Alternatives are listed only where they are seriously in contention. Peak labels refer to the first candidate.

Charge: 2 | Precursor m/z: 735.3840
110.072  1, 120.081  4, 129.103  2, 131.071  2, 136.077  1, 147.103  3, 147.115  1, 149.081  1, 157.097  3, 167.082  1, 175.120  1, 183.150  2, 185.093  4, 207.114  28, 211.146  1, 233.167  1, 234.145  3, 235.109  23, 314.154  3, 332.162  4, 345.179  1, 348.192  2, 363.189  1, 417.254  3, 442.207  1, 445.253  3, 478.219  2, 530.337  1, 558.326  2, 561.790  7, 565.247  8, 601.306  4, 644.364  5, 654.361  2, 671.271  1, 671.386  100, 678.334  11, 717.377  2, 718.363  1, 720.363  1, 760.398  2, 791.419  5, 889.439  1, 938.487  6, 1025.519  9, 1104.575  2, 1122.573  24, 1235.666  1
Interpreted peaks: 147.115 y1 +K, 234.145 y2 +S, 363.189 y3 +E, 478.219 y4 +D, 565.247 y5 +S, 678.334 y6 +L, 791.419 y7 +I, 938.487 y8 +F, 1025.519 y9 +S, 1122.573 y10 +P, 561.790 y10++, 1235.666 y11 +L, 235.109 b2 +SF, 348.192 b3 +L, 129.103 y1-H2O, 345.179 y3-H2O, 207.114 a2, 157.097 internal-PS-CO, 167.082 internal-PS-H2O, 183.150 internal-LP-CO, 185.093 internal-PS, 211.146 internal-LP, 314.154 internal-PSF-H2O, 332.162 internal-PSF, 120.081 imm(F)
Top hit: SFLPSFILSDESK
Reliability: secure, 99%
Calculated mass: 1468.7450 Da; Matched intensity: 53%; Protein's organism: Saccharomyces cerevisiae; Precursor neutral mass: 1468.753 Da

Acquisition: The material is from Saccharomyces cerevisiae. Conditions of this sample: material: mitochondria; genotype: fmp40 deletion; method: Orbitrap Exploris 480, DDA positive mode. For digestion, trypsin was used. The technique used to fragment the peptides was HCD.